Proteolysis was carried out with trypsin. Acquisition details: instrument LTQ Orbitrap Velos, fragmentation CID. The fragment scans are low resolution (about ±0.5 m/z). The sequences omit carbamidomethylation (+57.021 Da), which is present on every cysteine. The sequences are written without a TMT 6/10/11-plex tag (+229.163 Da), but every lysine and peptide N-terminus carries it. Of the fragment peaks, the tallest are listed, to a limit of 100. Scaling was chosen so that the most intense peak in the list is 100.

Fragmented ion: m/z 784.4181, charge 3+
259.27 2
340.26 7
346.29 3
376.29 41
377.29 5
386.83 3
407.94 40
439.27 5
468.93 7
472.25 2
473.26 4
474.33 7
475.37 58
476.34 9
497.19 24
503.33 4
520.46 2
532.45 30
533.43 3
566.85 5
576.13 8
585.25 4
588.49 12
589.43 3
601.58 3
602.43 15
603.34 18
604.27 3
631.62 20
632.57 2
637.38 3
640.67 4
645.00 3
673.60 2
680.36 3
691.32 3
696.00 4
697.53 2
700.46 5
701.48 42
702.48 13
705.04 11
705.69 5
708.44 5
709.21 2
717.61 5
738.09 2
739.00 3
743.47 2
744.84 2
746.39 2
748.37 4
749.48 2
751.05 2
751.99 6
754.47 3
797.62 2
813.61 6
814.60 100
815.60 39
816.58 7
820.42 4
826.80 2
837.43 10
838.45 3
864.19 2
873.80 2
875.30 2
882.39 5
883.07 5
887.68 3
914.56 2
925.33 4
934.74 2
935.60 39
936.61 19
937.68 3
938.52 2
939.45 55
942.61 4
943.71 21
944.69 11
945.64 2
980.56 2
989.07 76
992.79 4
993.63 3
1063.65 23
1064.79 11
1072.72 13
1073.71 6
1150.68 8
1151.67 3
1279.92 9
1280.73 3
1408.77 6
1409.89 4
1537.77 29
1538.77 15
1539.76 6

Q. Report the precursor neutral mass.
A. Evaluating 3 × (m/z − 1.00728) gives 2350.232 Da.

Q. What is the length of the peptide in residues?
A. Residue count: 18.

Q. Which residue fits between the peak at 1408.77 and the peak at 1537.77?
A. It works out to 129.00, which fits glutamate (E) (residue mass 129.04).

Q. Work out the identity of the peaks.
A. 259.27 -> a1, 346.29 -> a2, 376.29 -> y1, 377.29 -> y1 isotope, 407.94 -> y5^2, 475.37 -> y2 or a3, 503.33 -> b3, 532.45 -> b9^2, 588.49 -> y3, 589.43 -> y3 isotope, 602.43 -> b4, 631.62 -> b11-H2O^2, 645.00 -> y9^2, 680.36 -> y10^2, 701.48 -> b5, 702.48 -> b5 isotope, 705.04 -> b12^2, 717.61 -> y4, 754.47 -> b6-H2O, 814.60 -> y5, 815.60 -> y5 isotope, 935.60 -> b7, 936.61 -> b7 isotope, 939.45 -> b16^2, 943.71 -> y6, 944.69 -> y6 isotope, 1063.65 -> b9, 1064.79 -> b9 isotope, 1072.72 -> y7, 1073.71 -> y7 isotope, 1150.68 -> b10, 1151.67 -> b10 isotope, 1408.77 -> b12, 1409.89 -> b12 isotope, 1537.77 -> b13, 1538.77 -> b13 isotope

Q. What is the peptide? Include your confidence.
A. GSEVVAYGASEEEPEIVK
Match confidence: 99%

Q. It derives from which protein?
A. fructose-bisphosphatase (PECAL_4P25680, A0A8J2SVM1), residues 123 to 140.

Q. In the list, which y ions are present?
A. y1, y3, y4, y5, y6, y7, y9 and y10.